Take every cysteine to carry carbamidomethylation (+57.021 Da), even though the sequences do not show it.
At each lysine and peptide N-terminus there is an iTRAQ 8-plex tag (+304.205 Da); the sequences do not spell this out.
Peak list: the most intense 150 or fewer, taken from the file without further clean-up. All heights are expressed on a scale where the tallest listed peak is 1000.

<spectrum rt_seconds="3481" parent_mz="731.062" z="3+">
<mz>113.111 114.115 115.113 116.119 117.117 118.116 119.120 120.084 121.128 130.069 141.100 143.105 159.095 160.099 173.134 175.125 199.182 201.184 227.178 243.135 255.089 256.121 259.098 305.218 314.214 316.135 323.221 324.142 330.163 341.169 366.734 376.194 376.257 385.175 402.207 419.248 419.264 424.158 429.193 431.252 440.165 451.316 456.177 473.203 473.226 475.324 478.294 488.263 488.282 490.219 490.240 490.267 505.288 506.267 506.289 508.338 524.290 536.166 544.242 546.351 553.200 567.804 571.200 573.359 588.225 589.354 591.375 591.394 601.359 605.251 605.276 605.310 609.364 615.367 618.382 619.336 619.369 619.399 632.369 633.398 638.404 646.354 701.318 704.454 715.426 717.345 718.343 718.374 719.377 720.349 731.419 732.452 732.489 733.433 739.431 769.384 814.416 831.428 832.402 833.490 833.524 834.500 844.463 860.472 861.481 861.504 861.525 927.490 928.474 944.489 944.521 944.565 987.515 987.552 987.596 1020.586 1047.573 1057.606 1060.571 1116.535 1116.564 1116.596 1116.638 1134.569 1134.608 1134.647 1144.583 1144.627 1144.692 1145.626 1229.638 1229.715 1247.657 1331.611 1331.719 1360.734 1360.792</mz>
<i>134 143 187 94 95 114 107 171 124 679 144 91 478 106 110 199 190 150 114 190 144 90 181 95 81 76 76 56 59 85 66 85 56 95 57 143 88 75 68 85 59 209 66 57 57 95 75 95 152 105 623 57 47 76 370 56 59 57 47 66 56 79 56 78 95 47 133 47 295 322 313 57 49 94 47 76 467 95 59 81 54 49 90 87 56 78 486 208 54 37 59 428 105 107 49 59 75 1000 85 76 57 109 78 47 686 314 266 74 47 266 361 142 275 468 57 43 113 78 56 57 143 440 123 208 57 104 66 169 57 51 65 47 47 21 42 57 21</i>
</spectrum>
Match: NSILEWSILLIDNSNR
Certainty: 0.99
Elemental formula: C90[13C]7H159N26[15N]O30
Bond coverage: 12 of 15
Observed mass: 2190.164 Da
Order taken from the database: L4-E5, S14-R16
Matched peaks: 376.194: y3; 490.240: y4; 605.251: y5; 718.343: y6; 831.428: y7; 944.521: y8; 1057.606: y9; 1144.627: y10; 419.248: b1; 506.289: b2; 619.369: b3; 861.504: b5; 1047.573: b6; 1134.608: b7; 1360.792: b9; 473.203: y4-NH3; 588.225: y5-NH3; 701.318: y6-NH3; 814.416: y7-NH3; 927.490: y8-NH3; 488.282: b2-H2O; 601.359: b3-H2O; 715.426: b4-NH3; 844.463: b5-NH3; 1116.596: b7-H2O; 478.294: a2; 591.375: a3; 113.111: reporter; 114.115: reporter; 115.113: reporter; 116.119: reporter; 117.117: reporter; 118.116: reporter; 119.120: reporter; 1145.626: y10 iso1

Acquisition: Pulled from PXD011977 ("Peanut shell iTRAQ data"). Organism: Arachis hypogaea. Recorded for this sample: run type: fraction series; material: shell; extract: high-pH reversed-phase peptide fraction; itraq channels: mixed treatment conditions. Cleaved with trypsin. Source instrument: TripleTOF 5600.